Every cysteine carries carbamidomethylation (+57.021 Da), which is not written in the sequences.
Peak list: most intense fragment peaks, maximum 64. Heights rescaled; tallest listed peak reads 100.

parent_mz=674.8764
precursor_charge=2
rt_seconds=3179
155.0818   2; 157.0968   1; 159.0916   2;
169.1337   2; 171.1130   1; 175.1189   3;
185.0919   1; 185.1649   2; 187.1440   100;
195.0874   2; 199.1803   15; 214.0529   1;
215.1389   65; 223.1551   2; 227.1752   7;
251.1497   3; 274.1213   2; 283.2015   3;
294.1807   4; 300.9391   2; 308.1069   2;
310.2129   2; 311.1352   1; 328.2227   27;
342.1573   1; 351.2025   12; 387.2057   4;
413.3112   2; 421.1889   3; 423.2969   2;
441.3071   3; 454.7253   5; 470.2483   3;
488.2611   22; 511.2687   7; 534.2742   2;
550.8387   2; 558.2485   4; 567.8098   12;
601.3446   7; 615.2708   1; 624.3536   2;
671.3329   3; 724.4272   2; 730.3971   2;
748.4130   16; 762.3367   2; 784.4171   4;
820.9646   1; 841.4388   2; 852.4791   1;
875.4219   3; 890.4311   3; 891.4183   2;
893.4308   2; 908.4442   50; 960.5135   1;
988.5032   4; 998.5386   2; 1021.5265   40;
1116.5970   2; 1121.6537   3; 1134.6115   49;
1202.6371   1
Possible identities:
#1 TLLLCFIHGFK: toss-up
#2 TILLCFIHGFK: toss-up
Leucine and isoleucine cannot be told apart here.
Observed mass: 1347.738 Da
Annotation, assuming the first:
* 187.1440 = a2+
* 195.0874 = int(HG)
* 199.1803 = int(LL-CO)
* 215.1389 = b2+
* 223.1551 = int(IH-CO)
* 227.1752 = int(LL)
* 251.1497 = int(IH)
* 274.1213 = int(LC)
* 294.1807 = y2+
* 308.1069 = int(CF)
* 310.2129 = b3-H2O+
* 328.2227 = b3+
* 342.1573 = int(HGF)
* 351.2025 = y3+
* 387.2057 = int(LLC)
* 413.3112 = a4+
* 421.1889 = int(LCF)
* 423.2969 = b4-H2O+
* 441.3071 = b4+
* 454.7253 = y7++
* 470.2483 = y4-H2O+
* 488.2611 = y4+
* 511.2687 = y8++
* 534.2742 = int(LLCF)
* 558.2485 = int(CFIH)
* 567.8098 = y9++
* 624.3536 = y10++
* 730.3971 = b6-H2O+
* 748.4130 = b6+
* 891.4183 = y7-NH3+
* 908.4442 = y7+
* 1021.5265 = y8+
* 1134.6115 = y9+
* 1202.6371 = b10+

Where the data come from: Proteome-wide survey of lysine lactylation in the necrotrophic plant pathogen Botrytis cinerea. Mycelial proteins from a pooled set of cultures were digested, lactylated peptides were enriched with a pan anti-lactyllysine antibody and identified by LC-MS/MS; there is no comparison between conditions. The enzyme used for digestion was trypsin. Fragmentation: HCD; instrument: Q Exactive HF.